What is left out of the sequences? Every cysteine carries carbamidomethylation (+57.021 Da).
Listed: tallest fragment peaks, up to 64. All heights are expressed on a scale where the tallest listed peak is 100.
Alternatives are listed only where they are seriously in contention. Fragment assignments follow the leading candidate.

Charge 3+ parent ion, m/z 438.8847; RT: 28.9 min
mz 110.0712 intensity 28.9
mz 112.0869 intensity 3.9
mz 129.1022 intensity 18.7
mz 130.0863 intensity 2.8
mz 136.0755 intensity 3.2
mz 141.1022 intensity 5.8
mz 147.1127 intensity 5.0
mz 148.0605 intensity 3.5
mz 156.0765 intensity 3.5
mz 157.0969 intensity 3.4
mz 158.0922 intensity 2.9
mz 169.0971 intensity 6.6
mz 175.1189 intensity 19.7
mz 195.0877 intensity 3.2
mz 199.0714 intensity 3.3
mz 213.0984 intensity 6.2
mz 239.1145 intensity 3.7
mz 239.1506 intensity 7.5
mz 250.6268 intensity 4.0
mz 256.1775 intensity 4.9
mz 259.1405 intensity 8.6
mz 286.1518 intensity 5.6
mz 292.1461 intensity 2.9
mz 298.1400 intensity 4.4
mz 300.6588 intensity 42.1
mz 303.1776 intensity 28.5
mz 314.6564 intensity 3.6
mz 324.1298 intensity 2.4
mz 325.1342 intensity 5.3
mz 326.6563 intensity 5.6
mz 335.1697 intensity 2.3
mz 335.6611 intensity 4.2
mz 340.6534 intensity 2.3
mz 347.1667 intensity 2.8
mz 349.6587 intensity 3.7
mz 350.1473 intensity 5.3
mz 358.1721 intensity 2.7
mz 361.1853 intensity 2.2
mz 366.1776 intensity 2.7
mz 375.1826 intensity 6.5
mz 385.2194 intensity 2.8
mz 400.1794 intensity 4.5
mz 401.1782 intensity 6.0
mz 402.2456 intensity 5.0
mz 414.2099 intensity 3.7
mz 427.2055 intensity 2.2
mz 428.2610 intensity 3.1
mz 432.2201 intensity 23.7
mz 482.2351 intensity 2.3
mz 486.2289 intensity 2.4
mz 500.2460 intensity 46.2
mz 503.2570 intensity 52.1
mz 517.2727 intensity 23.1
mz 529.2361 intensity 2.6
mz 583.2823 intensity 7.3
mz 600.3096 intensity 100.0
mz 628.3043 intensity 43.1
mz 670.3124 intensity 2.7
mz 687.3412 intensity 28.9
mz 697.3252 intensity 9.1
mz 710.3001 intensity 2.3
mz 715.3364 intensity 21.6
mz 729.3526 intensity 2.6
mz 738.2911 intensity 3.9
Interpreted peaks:
y1	175.1189
y2	303.1776
y3	432.2201
y4	503.2570
y5	600.3096
y5^2	300.6588
y6	687.3412
b2	256.1775
b3	385.2194
b4	500.2460
b4^2	250.6268
b5	628.3043
b5^2	314.6564
b6	715.3364
b6^2	358.1721
y1-17	158.0922
y2-17	286.1518
y3-18	414.2099
y4-17	486.2289
y5-17	583.2823
y5-17^2	292.1461
y6-17	670.3124
y6-18^2	335.1697
y6-17^2	335.6611
b2-17	239.1506
b4-18	482.2351
b6-18	697.3252
b6-17^2	349.6587
internal PA-28	141.1022
internal PA	169.0971
internal PAE	298.1400
internal RED	401.1782
internal REDQ	529.2361
immonium R-17	112.0869
Ranking:
* VREDQSPAEQR | 0.99
PTMs: none
Formula: C52H87N19O21
Theoretical neutral mass: 1313.6324 Da
Backbone bonds with an ion: 9 of 10
Measured neutral mass: 1313.632 Da
Residues the ladder does not order: V1-R2

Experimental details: Cleavage enzyme: trypsin. Instrument = Orbitrap Exploris 480; fragmentation = HCD.